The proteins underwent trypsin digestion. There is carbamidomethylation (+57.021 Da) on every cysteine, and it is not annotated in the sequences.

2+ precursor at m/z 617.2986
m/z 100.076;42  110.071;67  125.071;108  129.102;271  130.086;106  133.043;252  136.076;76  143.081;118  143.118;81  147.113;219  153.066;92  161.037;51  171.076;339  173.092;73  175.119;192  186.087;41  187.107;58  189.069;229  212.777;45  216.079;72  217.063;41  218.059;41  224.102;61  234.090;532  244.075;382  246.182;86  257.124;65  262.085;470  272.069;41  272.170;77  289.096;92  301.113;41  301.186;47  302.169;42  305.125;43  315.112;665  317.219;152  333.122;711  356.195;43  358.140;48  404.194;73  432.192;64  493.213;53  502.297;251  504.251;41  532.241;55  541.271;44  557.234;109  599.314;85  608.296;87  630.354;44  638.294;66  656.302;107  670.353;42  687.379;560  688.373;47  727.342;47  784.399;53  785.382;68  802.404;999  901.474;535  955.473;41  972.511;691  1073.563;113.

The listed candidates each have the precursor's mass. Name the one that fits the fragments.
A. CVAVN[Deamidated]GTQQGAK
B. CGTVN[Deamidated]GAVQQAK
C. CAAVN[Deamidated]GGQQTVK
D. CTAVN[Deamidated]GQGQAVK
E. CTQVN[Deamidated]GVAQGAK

D - CTAVN[Deamidated]GQGQAVK. b and y ions matched: 2 for A, 3 for B, 3 for C, 13 for D and 5 for E.

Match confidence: 99%
Matched peaks:
m/z 802.40: y8
m/z 333.12: b3
m/z 972.51: y10
m/z 315.11: b3-H2O
m/z 687.38: y7
m/z 901.47: y9
m/z 234.09: a2
m/z 262.09: b2
m/z 244.08: b2-H2O
m/z 129.10: y1-H2O
m/z 133.04: a1
m/z 502.30: y5
m/z 147.11: y1
m/z 317.22: y3
m/z 1073.56: y11
m/z 130.09: y1-NH3
m/z 608.30: precursor-H2O++
m/z 246.18: y2
m/z 404.19: a4
m/z 173.09: int(TA)
m/z 785.38: y8-NH3
m/z 257.12: int(GQA)
m/z 432.19: b4
m/z 630.35: y6
m/z 356.20: int(GQAV)
m/z 305.13: a3
m/z 670.35: y7-NH3
m/z 301.11: int(N[Deamidated]GQ)
m/z 186.09: int(GQ)